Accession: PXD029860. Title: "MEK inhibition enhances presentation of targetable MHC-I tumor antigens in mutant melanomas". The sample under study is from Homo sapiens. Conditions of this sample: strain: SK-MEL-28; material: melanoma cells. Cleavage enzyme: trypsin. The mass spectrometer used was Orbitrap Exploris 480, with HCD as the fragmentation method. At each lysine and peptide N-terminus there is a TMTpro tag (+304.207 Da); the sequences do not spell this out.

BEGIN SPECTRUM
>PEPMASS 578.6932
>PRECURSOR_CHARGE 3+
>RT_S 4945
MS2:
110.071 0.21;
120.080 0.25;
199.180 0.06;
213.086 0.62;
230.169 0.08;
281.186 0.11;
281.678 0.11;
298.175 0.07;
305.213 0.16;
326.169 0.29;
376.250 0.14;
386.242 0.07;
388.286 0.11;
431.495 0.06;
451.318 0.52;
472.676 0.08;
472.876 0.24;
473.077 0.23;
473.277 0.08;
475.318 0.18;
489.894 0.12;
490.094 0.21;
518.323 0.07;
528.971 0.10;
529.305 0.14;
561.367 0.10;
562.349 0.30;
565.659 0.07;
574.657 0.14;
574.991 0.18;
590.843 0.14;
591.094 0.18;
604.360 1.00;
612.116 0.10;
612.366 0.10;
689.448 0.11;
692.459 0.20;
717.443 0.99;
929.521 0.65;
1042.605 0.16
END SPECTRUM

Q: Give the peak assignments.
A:
451.318 y1
692.459 y3
376.250 b1
475.318 b2
604.360 b3
717.443 b4
929.521 b6
1042.605 b7
561.367 y2-H2O
562.349 y2-NH3
281.678 y2-NH3++
689.448 a4
213.086 int. PD
326.169 int. IPD
305.213 cleaved tag

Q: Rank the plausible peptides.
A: AVEIPDLIQK
Reliability: 99%

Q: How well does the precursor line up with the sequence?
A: Theoretical m/z = 578.6934, thus error = -0.4 ppm.

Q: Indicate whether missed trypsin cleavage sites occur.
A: Count: 0.